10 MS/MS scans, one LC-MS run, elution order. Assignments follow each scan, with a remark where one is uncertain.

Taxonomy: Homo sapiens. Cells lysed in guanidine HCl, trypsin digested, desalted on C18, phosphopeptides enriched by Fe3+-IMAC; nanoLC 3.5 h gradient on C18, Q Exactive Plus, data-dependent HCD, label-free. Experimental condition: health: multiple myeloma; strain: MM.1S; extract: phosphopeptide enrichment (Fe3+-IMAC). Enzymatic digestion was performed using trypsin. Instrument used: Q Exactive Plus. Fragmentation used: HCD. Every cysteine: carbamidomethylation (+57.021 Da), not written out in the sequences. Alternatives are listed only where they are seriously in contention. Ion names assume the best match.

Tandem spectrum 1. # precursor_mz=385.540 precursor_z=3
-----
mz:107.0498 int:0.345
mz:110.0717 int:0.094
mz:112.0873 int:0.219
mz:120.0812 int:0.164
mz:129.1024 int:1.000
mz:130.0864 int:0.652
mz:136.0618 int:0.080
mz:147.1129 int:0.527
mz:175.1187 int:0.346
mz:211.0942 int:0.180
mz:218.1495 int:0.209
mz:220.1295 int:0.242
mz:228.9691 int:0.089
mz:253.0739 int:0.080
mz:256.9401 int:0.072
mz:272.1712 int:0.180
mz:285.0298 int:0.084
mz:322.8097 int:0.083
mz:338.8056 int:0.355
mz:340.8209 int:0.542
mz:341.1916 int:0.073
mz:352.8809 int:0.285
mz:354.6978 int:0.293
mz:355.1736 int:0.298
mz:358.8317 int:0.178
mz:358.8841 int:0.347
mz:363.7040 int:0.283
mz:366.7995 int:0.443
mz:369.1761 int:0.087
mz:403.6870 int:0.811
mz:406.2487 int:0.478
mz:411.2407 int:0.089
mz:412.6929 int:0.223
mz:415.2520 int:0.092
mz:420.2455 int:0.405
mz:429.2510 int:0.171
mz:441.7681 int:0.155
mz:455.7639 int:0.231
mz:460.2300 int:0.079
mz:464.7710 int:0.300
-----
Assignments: {"112.0873": "immonium R-NH3", "129.1024": "y1-H2O", "130.0864": "y1-NH3", "147.1129": "y1", "218.1495": "y2", "220.1295": "b4-H3PO4++", "352.8809": "prec-H3PO4+++", "363.7040": "b7-H3PO4++", "369.1761": "b6++", "403.6870": "b7-H2O++", "412.6929": "b7++", "420.2455": "b8-H3PO4++", "455.7639": "b9-H3PO4++", "460.2300": "b8-H2O++"}
Possible sequences:
  RGRS[+79.9663]SLSLAK	70%
  RGRSS[+79.9663]LSLAK	20%
  RGRSSLS[+79.9663]LAK	5%
Localization is not certain.
Protein: Rho guanine nucleotide exchange factor 2 (ARHGEF2, Q92974)

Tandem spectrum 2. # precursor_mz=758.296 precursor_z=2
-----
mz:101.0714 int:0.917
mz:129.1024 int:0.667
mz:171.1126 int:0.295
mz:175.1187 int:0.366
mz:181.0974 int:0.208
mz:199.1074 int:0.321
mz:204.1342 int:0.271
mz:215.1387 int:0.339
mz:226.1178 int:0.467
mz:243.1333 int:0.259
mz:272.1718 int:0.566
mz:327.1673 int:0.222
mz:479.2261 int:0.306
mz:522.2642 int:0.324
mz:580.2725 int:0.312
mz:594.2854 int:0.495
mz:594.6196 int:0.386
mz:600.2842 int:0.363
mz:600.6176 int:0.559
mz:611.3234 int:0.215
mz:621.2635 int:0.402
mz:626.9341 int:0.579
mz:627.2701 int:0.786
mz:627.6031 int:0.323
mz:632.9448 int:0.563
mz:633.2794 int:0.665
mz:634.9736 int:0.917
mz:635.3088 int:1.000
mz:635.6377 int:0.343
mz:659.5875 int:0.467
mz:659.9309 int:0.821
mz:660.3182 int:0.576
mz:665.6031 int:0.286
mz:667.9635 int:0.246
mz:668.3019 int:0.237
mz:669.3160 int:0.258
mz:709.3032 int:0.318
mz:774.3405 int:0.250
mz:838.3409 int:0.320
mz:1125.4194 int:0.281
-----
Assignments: {"101.0714": "immonium Q", "129.1024": "y1-H2O", "171.1126": "a2", "181.0974": "b2-H2O", "199.1074": "b2", "204.1342": "y2", "327.1673": "b3", "479.2261": "y4", "580.2725": "b6-H3PO4", "709.3032": "prec-H3PO4++", "774.3405": "y7-CH4SO", "838.3409": "y7", "1125.4194": "y10-CH4SO"}
Possible sequences:
  TPQPSS[+79.9663]PM[+15.9949]DQM[+15.9949]GK	45%
  TPQPS[+79.9663]SPM[+15.9949]DQM[+15.9949]GK	45%
Localization is not certain.
Protein: AT-rich interactive domain-containing protein 1A (ARID1A, O14497)

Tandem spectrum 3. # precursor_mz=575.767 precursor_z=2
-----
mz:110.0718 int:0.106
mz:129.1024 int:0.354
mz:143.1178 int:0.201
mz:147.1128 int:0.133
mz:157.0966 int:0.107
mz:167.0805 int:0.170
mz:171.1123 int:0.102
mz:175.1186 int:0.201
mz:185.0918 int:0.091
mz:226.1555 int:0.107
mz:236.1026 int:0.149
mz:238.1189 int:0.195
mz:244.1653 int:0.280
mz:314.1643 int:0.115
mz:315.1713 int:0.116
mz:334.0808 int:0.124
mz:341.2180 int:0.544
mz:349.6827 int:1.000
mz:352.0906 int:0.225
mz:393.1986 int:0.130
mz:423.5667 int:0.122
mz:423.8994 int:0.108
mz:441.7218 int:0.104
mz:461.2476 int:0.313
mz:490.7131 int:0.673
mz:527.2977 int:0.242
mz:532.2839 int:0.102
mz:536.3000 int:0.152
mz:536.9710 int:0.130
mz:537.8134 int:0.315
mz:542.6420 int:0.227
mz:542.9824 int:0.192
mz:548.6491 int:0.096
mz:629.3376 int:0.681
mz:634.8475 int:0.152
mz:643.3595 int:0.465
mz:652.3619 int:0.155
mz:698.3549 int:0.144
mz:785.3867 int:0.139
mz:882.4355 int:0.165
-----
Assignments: {"143.1178": "a2", "157.0966": "int PS-CO", "167.0805": "int PS-H2O", "171.1123": "b2", "175.1186": "y1", "185.0918": "int PS", "315.1713": "y7++", "334.0808": "int PSS[+79.9663]-H2O", "349.6827": "y8-H3PO4++", "352.0906": "int PSS[+79.9663]", "393.1986": "y9-H3PO4++", "441.7218": "y10-H3PO4++", "461.2476": "y5", "490.7131": "y10++", "532.2839": "y6", "629.3376": "y7", "698.3549": "y8-H3PO4", "785.3867": "y9-H3PO4", "882.4355": "y10-H3PO4"}
Possible sequences:
  AVPSS[+79.9663]PAGSAAR	98%
Protein: Coiled-coil domain-containing protein 117 (CCDC117, Q8IWD4)
Stretches of unproven order: A1-V2, P3-S5, G8-A11

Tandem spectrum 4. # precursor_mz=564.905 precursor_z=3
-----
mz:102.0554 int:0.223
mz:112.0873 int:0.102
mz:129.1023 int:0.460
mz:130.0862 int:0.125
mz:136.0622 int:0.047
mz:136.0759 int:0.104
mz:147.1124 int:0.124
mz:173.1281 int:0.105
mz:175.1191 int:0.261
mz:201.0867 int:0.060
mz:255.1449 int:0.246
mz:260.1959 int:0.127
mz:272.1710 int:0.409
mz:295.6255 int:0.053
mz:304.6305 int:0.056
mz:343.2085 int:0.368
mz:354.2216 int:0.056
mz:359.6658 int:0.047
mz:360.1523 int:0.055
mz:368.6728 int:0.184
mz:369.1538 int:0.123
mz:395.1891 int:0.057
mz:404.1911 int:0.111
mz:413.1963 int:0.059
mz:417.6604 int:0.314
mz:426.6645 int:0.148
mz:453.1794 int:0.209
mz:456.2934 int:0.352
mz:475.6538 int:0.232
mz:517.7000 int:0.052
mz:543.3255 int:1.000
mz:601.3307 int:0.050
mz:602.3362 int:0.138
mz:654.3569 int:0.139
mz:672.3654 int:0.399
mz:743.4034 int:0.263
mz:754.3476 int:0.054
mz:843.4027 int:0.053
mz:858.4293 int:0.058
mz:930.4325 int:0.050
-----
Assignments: {"102.0554": "immonium E", "112.0873": "immonium R-NH3", "175.1191": "y1", "201.0867": "int AE", "255.1449": "y2-NH3", "272.1710": "y2", "304.6305": "b5-H3PO4++", "343.2085": "y3", "354.2216": "b3-H3PO4", "369.1538": "b6-H3PO4++", "426.6645": "b7-H3PO4++", "456.2934": "y4", "475.6538": "b7++", "543.3255": "y5", "654.3569": "y6-H2O", "672.3654": "y6", "743.4034": "y7", "858.4293": "y8"}
Possible sequences:
  KRS[+79.9663]SS[+79.9663]EDAESLAPR	40%
  KRS[+79.9663]S[+79.9663]SEDAESLAPR	30%
  KRSS[+79.9663]S[+79.9663]EDAESLAPR	25%
Localization is not certain.
Protein: La-related protein 7 (LARP7, Q4G0J3)

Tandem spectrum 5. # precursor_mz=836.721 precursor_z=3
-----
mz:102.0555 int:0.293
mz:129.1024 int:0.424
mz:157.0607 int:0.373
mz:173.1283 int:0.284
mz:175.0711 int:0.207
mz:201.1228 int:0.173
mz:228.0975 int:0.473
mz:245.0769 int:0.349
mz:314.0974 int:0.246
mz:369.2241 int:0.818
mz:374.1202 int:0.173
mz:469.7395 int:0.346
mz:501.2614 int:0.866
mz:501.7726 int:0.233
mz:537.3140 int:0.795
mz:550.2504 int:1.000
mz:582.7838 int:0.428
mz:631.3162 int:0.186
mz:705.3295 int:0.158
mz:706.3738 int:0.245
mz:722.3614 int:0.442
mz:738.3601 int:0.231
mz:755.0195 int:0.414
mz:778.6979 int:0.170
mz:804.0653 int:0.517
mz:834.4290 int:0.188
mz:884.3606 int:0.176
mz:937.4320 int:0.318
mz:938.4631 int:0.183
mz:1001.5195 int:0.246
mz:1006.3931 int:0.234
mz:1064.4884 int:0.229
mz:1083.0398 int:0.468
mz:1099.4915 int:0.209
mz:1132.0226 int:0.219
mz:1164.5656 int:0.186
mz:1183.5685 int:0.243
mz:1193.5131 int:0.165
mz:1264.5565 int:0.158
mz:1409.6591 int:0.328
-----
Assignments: {"102.0555": "immonium E", "157.0607": "b2-H2O", "175.0711": "b2", "228.0975": "b3-H2O", "369.2241": "y3", "501.2614": "y11-H3PO4++", "537.3140": "y5", "550.2504": "y11++", "705.3295": "b14++", "755.0195": "y22+++", "778.6979": "y23+++", "804.0653": "prec-H3PO4+++", "937.4320": "b20-H3PO4++", "1001.5195": "y11-H3PO4", "1083.0398": "y22-H3PO4++", "1099.4915": "y11", "1132.0226": "y22++", "1183.5685": "b12", "1409.6591": "b14"}
Possible sequences:
  SSAPADSERGPKPEPPGSGS[+79.9663]PAPPR	75%
  SSAPADSERGPKPEPPGS[+79.9663]GSPAPPR	15%
Localization is not certain.
Protein: G patch domain-containing protein 8 (GPATCH8, Q9UKJ3)

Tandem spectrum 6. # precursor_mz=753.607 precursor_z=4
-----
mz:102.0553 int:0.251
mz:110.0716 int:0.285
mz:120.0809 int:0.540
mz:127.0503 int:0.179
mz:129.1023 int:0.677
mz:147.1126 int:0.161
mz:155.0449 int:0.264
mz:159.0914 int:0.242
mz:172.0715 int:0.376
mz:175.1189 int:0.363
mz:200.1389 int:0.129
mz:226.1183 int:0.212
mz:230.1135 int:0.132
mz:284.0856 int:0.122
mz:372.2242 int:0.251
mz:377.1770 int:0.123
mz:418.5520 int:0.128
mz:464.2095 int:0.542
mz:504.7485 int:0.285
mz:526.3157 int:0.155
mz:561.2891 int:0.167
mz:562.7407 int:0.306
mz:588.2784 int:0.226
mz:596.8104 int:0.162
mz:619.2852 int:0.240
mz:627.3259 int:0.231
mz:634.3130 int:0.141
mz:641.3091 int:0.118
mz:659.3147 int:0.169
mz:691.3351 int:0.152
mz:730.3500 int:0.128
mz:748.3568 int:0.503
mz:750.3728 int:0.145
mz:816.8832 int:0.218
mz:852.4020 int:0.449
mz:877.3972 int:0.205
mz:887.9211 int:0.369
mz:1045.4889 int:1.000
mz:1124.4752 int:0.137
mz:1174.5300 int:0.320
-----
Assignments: {"102.0553": "immonium E", "110.0716": "immonium H", "120.0809": "immonium F", "159.0914": "immonium W", "172.0715": "int GGG", "175.1189": "y1", "377.1770": "y3", "464.2095": "y4", "526.3157": "b4", "562.7407": "b9++", "619.2852": "b10++", "634.3130": "y6", "691.3351": "y7", "730.3500": "y8-H2O", "748.3568": "y8", "816.8832": "y16++", "852.4020": "y17++", "877.3972": "y9", "887.9211": "y18++", "1045.4889": "y11", "1124.4752": "b9", "1174.5300": "y12"}
Possible sequences:
  KHLFS[+79.9663]STENLAAGSWKEPAEGGGLSSDR	45%
  KHLFSS[+79.9663]TENLAAGSWKEPAEGGGLSSDR	35%
  KHLFSST[+79.9663]ENLAAGSWKEPAEGGGLSSDR	20%
Localization is not certain.
Protein: Rab11 family-interacting protein 1 (RAB11FIP1, Q6WKZ4)

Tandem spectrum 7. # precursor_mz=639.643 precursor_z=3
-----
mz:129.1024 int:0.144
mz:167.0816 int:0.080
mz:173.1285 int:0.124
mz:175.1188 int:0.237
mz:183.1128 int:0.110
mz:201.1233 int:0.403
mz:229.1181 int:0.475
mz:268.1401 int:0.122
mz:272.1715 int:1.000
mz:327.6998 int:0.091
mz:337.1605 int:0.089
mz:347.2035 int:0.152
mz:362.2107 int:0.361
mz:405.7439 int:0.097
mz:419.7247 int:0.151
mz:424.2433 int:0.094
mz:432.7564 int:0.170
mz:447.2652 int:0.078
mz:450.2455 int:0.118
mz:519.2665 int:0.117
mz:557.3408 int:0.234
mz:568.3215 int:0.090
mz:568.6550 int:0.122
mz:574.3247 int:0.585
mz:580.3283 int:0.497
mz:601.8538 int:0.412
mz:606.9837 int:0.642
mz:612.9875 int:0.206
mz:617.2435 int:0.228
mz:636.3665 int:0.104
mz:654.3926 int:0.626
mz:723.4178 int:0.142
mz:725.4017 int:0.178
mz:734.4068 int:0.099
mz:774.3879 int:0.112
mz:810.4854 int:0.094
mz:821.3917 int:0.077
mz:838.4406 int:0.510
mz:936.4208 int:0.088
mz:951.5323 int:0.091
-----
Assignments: {"175.1188": "y1", "268.1401": "b2", "272.1715": "y2", "337.1605": "b3-H3PO4", "424.2433": "y7-NH3++", "432.7564": "y7++", "450.2455": "b4-H3PO4", "601.8538": "y11++", "606.9837": "prec-H3PO4+++", "617.2435": "b5-H3PO4", "636.3665": "y12-H3PO4++", "774.3879": "b14-H3PO4++"}
Possible sequences:
  [-17.0265]-QRS[+79.9663]LS[+79.9663]PVAAPPLREPR	90%
Protein: Putative RNA-binding protein 15B (RBM15B, Q8NDT2)
Stretches of unproven order: Q1-R2, S3-S5, P6-A9, P10-E14

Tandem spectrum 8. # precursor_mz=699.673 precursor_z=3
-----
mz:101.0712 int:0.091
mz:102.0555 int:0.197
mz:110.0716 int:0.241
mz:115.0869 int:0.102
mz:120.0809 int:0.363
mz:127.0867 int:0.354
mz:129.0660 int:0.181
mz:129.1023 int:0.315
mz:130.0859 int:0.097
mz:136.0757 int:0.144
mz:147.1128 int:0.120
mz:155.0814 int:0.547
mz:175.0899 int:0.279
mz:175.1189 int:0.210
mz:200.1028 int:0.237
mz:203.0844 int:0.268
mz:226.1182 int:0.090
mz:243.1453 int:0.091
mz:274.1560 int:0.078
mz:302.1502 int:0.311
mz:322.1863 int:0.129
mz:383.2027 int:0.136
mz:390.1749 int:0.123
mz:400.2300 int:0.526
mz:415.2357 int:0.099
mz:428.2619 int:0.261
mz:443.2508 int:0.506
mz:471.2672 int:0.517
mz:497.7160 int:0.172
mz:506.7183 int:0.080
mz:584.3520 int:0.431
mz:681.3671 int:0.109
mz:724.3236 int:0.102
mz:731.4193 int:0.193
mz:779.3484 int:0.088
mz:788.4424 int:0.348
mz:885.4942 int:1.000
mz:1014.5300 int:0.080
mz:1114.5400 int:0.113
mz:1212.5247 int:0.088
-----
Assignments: {"101.0712": "int GA-CO", "102.0555": "immonium E", "120.0809": "immonium F", "127.0867": "int PG-CO", "129.0660": "int GA", "155.0814": "int PG", "175.1189": "y1", "226.1182": "int APG", "302.1502": "int PGF", "383.2027": "y4-NH3", "400.2300": "y4", "415.2357": "int PGFL", "443.2508": "y9++", "471.2672": "y5", "497.7160": "b9-H2O++", "506.7183": "b9++", "584.3520": "y6", "724.3236": "b6", "731.4193": "y7", "788.4424": "y8", "885.4942": "y9", "1014.5300": "y10", "1114.5400": "b11-H3PO4", "1212.5247": "b11"}
Possible sequences:
  KTS[+79.9663]LDVSNSAEPGFLAPGAR	50%
  KT[+79.9663]SLDVSNSAEPGFLAPGAR	35%
  KTSLDVS[+79.9663]NSAEPGFLAPGAR	10%
  KTSLDVSNS[+79.9663]AEPGFLAPGAR	5%
Localization is not certain.
Protein: Neuron navigator 1 (NAV1, Q8NEY1)

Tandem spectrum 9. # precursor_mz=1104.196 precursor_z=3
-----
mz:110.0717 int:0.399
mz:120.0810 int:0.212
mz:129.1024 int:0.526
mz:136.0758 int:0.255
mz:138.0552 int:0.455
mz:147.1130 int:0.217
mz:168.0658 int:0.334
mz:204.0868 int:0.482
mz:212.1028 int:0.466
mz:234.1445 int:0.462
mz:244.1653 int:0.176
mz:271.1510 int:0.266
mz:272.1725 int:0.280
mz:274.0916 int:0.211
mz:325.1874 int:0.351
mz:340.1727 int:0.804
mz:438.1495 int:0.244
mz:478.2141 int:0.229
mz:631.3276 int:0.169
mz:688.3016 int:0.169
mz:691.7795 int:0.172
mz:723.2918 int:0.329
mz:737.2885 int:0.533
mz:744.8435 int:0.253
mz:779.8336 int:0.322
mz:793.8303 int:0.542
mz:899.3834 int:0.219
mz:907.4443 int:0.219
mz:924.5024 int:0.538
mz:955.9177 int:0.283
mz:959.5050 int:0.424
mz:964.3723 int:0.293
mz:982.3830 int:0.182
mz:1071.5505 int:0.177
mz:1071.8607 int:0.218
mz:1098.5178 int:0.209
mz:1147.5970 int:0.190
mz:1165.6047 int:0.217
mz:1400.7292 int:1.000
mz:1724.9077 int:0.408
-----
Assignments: {"110.0717": "immonium H", "129.1024": "y1-H2O", "147.1130": "y1", "212.1028": "int PN", "234.1445": "y2", "271.1510": "b2", "325.1874": "int LPN", "340.1727": "b3-H3PO4", "438.1495": "b3", "478.2141": "y4", "688.3016": "b12-H3PO4++", "737.2885": "b12++", "744.8435": "b13-H3PO4++", "793.8303": "b13++", "899.3834": "b15++", "955.9177": "b16++", "959.5050": "y9", "964.3723": "b8-H2O", "982.3830": "b8", "1098.5178": "prec-NH3+++", "1400.7292": "y14", "1724.9077": "y17"}
Possible sequences:
  RNS[+79.9663]PM[+15.9949]AQTPPCHLPNIPGVTSPGTLIEDSK	90%
Protein: Eukaryotic translation initiation factor 4E-binding protein 2 (EIF4EBP2, Q13542)
Stretches of unproven order: R1-N2, P4-T8, P9-H12, P14-N15, P17-S21, P22-I26, E27-D28

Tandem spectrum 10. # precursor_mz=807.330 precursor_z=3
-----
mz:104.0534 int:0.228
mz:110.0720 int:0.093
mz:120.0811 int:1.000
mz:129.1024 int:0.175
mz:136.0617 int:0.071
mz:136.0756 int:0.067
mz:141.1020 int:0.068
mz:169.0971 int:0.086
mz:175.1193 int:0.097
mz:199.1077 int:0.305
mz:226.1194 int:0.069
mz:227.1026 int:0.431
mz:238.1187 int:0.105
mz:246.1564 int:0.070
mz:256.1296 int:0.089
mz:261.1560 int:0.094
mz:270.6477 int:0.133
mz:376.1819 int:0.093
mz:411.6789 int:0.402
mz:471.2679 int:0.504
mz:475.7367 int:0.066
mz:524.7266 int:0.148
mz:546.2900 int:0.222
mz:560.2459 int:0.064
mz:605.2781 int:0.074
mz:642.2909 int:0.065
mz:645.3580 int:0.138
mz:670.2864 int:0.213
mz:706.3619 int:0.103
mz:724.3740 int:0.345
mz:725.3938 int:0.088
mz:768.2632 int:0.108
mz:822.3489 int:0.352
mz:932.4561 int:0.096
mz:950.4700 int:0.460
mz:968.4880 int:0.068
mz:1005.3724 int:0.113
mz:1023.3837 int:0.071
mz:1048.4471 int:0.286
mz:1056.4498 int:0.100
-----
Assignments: {"104.0534": "immonium M", "120.0811": "immonium F", "141.1020": "int PA-CO", "169.0971": "int PA", "175.1193": "y1", "199.1077": "int PE-CO", "226.1194": "int PGA", "227.1026": "int PE", "238.1187": "int PAS-H2O", "246.1564": "y2", "256.1296": "int PAS", "270.6477": "y6-H3PO4++", "411.6789": "y8++", "471.2679": "y5", "475.7367": "y10-H3PO4++", "524.7266": "y10++", "560.2459": "y11++", "605.2781": "int PASMFA", "670.2864": "b7-H3PO4", "724.3740": "y8-H3PO4", "768.2632": "b7", "822.3489": "y8", "950.4700": "y10-H3PO4", "1005.3724": "b10-H2O", "1023.3837": "b10", "1048.4471": "y10", "1056.4498": "b11-H3PO4"}
Possible sequences:
  SAMDS[+79.9663]PVPASMFAPEPSS[+79.9663]PGAAR	70%
  S[+79.9663]AMDSPVPASMFAPEPSS[+79.9663]PGAAR	15%
  another sequence or form	15%
Localization is not certain.
Protein: GTP-binding protein 1 (GTPBP1, O00178)